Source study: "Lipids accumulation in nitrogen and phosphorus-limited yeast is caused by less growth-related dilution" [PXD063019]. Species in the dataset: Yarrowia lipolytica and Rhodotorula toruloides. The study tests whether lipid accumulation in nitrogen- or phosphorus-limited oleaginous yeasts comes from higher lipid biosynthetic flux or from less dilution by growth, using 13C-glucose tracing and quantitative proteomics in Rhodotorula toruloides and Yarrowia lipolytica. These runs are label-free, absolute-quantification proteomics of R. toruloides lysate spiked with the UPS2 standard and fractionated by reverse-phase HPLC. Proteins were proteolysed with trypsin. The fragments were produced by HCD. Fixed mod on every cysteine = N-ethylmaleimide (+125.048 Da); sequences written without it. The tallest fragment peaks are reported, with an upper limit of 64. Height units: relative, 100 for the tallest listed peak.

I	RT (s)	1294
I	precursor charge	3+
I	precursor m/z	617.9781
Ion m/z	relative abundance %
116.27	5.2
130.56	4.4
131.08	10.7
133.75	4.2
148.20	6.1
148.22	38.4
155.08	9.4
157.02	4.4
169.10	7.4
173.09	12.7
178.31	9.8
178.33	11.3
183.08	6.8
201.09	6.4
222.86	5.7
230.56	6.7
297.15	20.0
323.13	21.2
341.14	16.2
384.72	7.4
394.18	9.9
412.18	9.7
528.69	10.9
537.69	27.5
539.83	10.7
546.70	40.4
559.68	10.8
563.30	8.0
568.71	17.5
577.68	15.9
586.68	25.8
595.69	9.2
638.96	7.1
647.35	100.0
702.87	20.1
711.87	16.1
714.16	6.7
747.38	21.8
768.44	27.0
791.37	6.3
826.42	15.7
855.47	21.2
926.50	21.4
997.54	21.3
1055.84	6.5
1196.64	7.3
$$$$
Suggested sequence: EAGTAEPAQAASPARPAEK
Match probability: 0.99
Also possible: none in contention
Mods: none
Elemental formula: C77H126N24O29
Calculated monoisotopic mass: 1850.9123 Da
Intensity explained: 52%
Backbone bonds with an ion: 10 of 18
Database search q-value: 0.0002
Neutral mass: 1850.912 Da
Order not shown by the fragments: E1-A2, G3-T4, P13-K19
Matched peaks:
169.10: internal-PA
173.09: a(2)
183.08: b(2)-H2O
201.09: b(2)
297.15: internal-PAQ
341.14: b(4)-H2O
384.72: y(7) 2+
412.18: b(5)-H2O
563.30: y(11) 2+
647.35: y(13) 2+
702.87: y(14)-H2O 2+
711.87: y(14) 2+
747.38: y(15) 2+
768.44: y(7)
826.42: y(17) 2+
855.47: y(8)
926.50: y(9)
997.54: y(10)
1196.64: y(12)